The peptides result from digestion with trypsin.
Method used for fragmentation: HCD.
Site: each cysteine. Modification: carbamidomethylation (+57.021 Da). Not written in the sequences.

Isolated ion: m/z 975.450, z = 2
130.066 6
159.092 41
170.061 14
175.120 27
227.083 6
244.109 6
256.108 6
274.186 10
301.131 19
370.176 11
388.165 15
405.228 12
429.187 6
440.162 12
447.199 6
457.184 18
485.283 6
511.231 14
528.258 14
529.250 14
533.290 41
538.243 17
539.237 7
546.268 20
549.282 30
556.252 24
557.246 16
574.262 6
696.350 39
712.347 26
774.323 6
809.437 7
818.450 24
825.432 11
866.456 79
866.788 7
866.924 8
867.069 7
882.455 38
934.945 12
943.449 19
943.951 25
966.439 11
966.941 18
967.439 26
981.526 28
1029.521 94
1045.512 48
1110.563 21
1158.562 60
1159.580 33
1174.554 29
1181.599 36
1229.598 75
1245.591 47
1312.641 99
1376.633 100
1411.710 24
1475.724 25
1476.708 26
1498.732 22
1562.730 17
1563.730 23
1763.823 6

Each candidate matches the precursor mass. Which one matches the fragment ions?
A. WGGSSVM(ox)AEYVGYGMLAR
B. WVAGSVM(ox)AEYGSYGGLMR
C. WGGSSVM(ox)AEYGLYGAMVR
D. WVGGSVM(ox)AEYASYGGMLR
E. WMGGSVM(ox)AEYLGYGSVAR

Option C: WGGSSVM(ox)AEYGLYGAMVR. How many b and y ions does each candidate match? 13 for A, 4 for B, 18 for C, 4 for D and 2 for E.

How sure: 99%
Fragment matches:
175.120 → y1
274.186 → y2
405.228 → y3
533.290 → y5
696.350 → y6
809.437 → y7
866.456 → y8
1029.521 → y9
1158.562 → y10
1229.598 → y11
1376.633 → y12
1475.724 → y13
1562.730 → y14
1763.823 → y17
244.109 → b2
301.131 → b3
388.165 → b4
574.262 → b6
1312.641 → y12-CH4SO
1411.710 → y13-CH4SO
1498.732 → y14-CH4SO
457.184 → b5-H2O
556.252 → b6-H2O
774.323 → b8-H2O
546.268 → a6
943.449 → precursor-CH4SO^2
966.439 → precursor-H2O^2
966.941 → precursor-NH3^2
159.092 → imm. W
943.951 → precursor-CH4SO^2 13C
967.439 → precursor-NH3^2 13C
1563.730 → y14 13C